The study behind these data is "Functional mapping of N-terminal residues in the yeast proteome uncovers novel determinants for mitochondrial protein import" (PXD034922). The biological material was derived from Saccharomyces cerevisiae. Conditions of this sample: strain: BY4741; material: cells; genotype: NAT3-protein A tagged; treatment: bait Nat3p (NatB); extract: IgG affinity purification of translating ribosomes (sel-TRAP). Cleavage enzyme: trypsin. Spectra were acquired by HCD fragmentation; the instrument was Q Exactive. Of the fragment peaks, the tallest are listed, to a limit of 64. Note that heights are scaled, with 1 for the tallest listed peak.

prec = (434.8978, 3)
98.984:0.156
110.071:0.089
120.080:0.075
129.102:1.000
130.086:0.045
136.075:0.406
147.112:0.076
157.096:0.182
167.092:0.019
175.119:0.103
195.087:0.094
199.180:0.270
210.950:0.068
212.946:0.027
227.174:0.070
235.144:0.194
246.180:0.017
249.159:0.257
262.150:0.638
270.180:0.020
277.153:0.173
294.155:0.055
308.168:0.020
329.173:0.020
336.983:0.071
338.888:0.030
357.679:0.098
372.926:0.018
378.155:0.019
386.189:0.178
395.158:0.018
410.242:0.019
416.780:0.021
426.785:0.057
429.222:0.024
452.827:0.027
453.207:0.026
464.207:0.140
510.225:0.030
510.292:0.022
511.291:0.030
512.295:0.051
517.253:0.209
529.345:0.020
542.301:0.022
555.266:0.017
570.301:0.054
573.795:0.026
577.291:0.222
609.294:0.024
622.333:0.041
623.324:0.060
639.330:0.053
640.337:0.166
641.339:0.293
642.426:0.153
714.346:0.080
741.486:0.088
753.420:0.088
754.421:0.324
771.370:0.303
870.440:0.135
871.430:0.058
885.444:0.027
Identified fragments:
y1 +R	175.119
y2 +S	262.150
y4 +SD	464.207
y5 +L	577.291
y6 +H	714.346
y6++	357.679
y7 +G	771.370
y7++	386.189
y8 +V	870.440
y9++ +Y	517.253
y10++ +I	573.795
y11++ +V	623.324
b2 +GV	157.096
b3 +I	270.180
a2	129.102
parent-NH3+++	429.222
internal GH-CO	167.092
internal GH	195.087
internal IY-CO	249.159
internal IY	277.153
internal VGH	294.155
internal GHL	308.168
internal HLSD	453.207
immonium H	110.071
immonium Y	136.075
ID: GVIYVGHLSDSR (confident)
Elemental formula: C57H91N17O18 | Backbone bonds with an ion: 10 of 11 | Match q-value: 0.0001 | From protein: rRNA biogenesis protein RRP5 (RRP5, Q05022) | Protein positions: 722-733 | Organism: Saccharomyces cerevisiae | Measured neutral mass: 1301.672 Da